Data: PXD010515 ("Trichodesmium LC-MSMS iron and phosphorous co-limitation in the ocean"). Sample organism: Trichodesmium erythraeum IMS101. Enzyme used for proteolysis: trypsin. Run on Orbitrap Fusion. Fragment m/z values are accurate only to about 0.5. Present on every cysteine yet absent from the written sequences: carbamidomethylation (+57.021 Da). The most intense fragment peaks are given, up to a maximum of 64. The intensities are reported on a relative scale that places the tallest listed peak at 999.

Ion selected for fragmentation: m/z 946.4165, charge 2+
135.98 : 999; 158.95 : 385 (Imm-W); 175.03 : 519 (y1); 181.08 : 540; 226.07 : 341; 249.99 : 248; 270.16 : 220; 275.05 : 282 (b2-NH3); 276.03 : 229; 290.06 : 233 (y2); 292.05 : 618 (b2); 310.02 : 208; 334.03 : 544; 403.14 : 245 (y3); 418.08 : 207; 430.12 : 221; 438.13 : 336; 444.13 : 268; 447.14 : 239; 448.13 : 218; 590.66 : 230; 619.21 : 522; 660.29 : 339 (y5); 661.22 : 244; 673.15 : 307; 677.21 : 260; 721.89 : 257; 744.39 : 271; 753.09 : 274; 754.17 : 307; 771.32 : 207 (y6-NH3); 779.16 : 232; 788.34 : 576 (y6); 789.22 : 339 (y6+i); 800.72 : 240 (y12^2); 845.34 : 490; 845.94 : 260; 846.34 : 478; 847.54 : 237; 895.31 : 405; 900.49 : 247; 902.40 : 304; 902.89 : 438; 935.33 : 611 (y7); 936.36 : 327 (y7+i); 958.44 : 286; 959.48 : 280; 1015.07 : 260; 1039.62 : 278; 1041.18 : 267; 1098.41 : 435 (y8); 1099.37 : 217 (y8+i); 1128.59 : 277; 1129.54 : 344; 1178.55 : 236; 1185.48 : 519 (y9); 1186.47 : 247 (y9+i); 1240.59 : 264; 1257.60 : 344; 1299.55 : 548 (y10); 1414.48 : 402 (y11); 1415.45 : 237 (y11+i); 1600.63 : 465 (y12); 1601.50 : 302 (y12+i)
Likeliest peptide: YQWDNSYFQQEIDR [very strong, 99%]
Modifications: none | Chemical formula: C85H114N22O28 | Explained intensity: 38% | Bond coverage: 11 of 13 | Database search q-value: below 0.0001 | Protein's organism: Trichodesmium erythraeum | Neutral mass: 1890.818 Da | Order not shown by the fragments: Y1-Q2, Q10-E11